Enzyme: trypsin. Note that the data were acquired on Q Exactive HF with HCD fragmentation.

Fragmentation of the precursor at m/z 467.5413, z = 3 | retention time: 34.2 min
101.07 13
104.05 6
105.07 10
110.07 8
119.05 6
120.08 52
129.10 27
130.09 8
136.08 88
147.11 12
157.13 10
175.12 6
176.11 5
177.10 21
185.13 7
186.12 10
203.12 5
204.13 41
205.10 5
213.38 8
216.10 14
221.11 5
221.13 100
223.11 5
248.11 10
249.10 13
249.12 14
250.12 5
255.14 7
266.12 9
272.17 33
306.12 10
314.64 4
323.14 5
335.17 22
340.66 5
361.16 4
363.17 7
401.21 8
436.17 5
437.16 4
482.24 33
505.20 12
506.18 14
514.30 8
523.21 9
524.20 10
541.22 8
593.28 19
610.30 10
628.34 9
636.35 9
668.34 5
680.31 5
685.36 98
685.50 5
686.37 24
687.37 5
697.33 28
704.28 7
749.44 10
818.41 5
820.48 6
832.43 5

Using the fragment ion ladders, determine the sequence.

The precursor appears at m/z 467.5413 with charge 3+; its neutral mass is 1399.602 Da.

y series, C-terminal residue first, counted from water plus a proton (19.018):
y1 147.11: +128.09 = K
y2 204.13: +57.02 = G
y3 335.17: +131.04 = M
y4 482.24: +147.07 = F
y5 610.30: +128.06 = Q
y6 697.33: +87.03 = S
Spacing between the final y ion and MH+: 703.28 = residues left unassigned

Take a proton (1.007) as the start and read the b series from the N-terminus:
b2 266.12: +265.11 = a gap that could be H + Q
b3 323.14: +57.02 = G
b5 541.22: +218.08 = a gap that could be A + M(+15.99), or M + S
b6 704.28: +163.06 = Y

That gives <265.11>G<218.08>YSQFMGK; these steps do not settle the rest.

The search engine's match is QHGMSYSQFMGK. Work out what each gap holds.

- QH: calculated 265.117, observed 265.11
- MS: calculated 218.073, observed 218.08
Whole peptide: calculated 1399.601 Da, measured 1399.602.

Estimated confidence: confident
Ion assignments:
- a1, 101.07
- immonium M, 104.05
- immonium H, 110.07
- immonium F, 120.08
- y1-H2O, 129.10
- y1-NH3, 130.09
- immonium Y, 136.08
- y1, 147.11
- y2-H2O, 186.12
- y2, 204.13
- int. SQ, 216.10
- b2-H2O, 248.11
- b2-NH3, 249.10
- b2, 266.12
- b3-NH3, 306.12
- b3, 323.14
- y3, 335.17
- y6-NH3²⁺, 340.66
- int. SQF, 363.17
- b4-H2O, 436.17
- b4-NH3, 437.16
- y4, 482.24
- b5-H2O, 523.21
- b5, 541.22
- y5, 610.30
- y6-NH3, 680.31
- y6, 697.33
- b6, 704.28
Probable second peptide in the scan: TFGNLEPR, 2+, precursor 467.24. Ions: y1 175.12, b2 249.12, y2 272.17, y3 401.21, y4 514.30, y5 628.34, y6 685.36, y7 832.43